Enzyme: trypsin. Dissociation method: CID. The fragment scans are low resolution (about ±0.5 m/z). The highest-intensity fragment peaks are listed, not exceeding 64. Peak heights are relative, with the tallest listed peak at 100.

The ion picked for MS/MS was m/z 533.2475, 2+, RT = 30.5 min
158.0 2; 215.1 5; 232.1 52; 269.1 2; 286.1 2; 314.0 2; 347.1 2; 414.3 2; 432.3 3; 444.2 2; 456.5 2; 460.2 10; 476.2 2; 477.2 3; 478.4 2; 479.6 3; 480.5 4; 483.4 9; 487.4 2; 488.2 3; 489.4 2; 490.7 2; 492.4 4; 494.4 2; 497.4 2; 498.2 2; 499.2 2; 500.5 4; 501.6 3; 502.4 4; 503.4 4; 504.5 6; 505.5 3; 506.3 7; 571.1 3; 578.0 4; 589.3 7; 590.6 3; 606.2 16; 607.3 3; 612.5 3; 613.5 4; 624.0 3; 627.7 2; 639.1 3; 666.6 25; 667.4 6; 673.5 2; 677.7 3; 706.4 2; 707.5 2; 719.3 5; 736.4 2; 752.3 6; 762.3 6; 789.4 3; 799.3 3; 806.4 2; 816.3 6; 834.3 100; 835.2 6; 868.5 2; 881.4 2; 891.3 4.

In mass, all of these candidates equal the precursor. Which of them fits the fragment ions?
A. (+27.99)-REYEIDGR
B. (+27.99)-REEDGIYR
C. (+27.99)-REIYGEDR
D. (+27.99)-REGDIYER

Which one? A, (+27.99)-REYEIDGR. Matched b and y fragment ions: 12 for A, 4 for B, 7 for C and 5 for D.

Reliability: high
Assignments: y1-17 = 158.0; y2-17 = 215.1; y2 = 232.1; a2 = 286.1; y3 = 347.1; y4 = 460.2; b3 = 477.2; y5-18 = 571.1; y5 = 589.3; b4 = 606.2; b4 13C = 607.3; b5 = 719.3; y6 = 752.3; a6 = 806.4; b6-18 = 816.3; b6 = 834.3; b6 13C = 835.2; b7 = 891.3